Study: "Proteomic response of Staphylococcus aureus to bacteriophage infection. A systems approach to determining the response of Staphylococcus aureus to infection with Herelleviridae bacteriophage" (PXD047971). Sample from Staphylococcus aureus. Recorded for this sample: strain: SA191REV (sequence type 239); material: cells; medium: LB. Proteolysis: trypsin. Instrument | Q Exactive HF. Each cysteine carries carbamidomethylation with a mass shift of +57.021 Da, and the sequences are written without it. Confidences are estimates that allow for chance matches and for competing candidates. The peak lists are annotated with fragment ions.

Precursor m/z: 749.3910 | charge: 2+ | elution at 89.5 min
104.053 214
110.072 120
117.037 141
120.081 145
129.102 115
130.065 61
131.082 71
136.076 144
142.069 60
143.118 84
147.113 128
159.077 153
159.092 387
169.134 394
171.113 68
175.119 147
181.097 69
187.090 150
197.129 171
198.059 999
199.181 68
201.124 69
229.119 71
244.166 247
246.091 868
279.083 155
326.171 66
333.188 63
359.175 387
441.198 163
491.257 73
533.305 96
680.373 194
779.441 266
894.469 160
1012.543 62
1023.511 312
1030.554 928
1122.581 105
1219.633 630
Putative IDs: no reliable match
Neutral mass: 1496.767 Da